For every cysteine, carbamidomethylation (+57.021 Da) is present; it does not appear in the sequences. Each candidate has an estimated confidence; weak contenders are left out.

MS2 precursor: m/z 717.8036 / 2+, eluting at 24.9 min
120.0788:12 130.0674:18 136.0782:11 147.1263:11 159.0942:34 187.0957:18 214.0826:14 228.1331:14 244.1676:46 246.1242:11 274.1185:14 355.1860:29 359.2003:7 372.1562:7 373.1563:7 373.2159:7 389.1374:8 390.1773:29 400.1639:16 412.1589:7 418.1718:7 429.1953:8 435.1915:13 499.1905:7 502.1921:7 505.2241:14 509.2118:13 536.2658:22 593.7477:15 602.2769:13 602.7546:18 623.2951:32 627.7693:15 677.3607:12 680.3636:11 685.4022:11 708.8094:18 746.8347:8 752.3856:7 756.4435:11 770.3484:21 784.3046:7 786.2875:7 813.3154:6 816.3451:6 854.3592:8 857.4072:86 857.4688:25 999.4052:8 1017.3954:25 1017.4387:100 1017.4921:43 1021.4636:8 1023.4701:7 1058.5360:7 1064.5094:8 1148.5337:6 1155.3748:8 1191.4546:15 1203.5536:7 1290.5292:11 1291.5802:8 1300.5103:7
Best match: GSSWCSFSYEPK
P(correct): 99%
Modified residues: only the fixed ones
Precursor mass error: +0.3 ppm
Intensity explained: 60%
Source protein: EF hand (X801_02698, A0A1S8X3W0)
Position in protein: 145-156
Annotated peaks:
- y8, 1017.4387
- y7, 857.4072
- y2, 244.1676
- imm. W, 159.0942
- y5, 623.2951
- a4, 390.1773
- y3-H2O, 355.1860
- y4, 536.2658
- y6, 770.3484
- prec-H2O++, 708.8094
- b4-H2O, 400.1639
- y9-NH3++, 593.7477
- b10, 1191.4546
- b3-H2O, 214.0826
- int. SW, 274.1185
- y9++, 602.2769
- y8++, 509.2118
- imm. F, 120.0788
- imm. Y, 136.0782
- int. SW-CO, 246.1242
- y10, 1290.5292
- y7++, 429.1953
- y8-H2O, 999.4052
- y3, 373.2159
- y6-H2O, 752.3856
- b4, 418.1718
- y9, 1203.5536

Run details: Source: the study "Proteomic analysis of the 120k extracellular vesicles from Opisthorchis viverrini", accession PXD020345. The specimen is from Opisthorchis viverrini. Recorded for this sample: material: 120k extracellular vesicles from adult worm excretory/secretory products; medium: RPMI 1640 with 1% glucose; extract: intravesicular cargo proteins (sonication release); fraction: gel slice 5. The peptides result from digestion with trypsin. These spectra were measured on TripleTOF 6600.